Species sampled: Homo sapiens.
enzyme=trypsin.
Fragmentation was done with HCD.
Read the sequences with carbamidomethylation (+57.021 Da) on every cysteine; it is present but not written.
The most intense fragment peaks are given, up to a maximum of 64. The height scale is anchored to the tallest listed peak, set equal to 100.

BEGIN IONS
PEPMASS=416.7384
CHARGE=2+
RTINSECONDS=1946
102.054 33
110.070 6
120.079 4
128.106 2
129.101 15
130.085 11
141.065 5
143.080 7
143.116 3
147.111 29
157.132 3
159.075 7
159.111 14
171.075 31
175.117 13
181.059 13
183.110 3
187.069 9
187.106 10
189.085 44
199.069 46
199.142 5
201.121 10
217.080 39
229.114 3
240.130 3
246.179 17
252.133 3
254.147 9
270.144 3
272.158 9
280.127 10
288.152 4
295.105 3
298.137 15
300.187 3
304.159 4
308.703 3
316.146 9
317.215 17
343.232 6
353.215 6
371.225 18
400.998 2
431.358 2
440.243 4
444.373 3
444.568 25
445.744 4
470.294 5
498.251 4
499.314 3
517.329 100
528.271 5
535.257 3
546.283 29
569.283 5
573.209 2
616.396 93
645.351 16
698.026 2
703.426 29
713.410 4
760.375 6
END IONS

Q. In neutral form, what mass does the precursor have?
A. Take the m/z, subtract 1.00728, multiply what remains by 2, and you get 831.462 Da.

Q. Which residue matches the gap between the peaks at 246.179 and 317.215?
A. Gap: 71.036 | Match: alanine (A) | Residue mass: 71.037

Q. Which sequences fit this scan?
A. [Acetyl]-SSVVTAVK [99%]

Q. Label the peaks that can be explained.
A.
  147.111 y1+
  246.179 y2+
  317.215 y3+
  517.329 y5+
  616.396 y6+
  308.703 y6++
  703.426 y7+
  217.080 b2+
  316.146 b3+
  129.101 y1-H2O+
  130.085 y1-NH3+
  300.187 y3-NH3+
  201.121 y4-NH3++
  499.314 y5-H2O+
  199.069 b2-H2O+
  298.137 b3-H2O+
  498.251 b5-H2O+
  569.283 b6-H2O+
  102.054 a1+
  189.085 a2+
  288.152 a3+
  159.111 int(SV-CO)
  187.106 int(SV)
  199.142 int(VV)
  254.147 int(VTA-H2O)
  272.158 int(VTA)
  371.225 int(VVTA)

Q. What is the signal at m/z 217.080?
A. The identity of the m/z 217.080 peak is b2+: the first 2 residues (SS), charge 1+.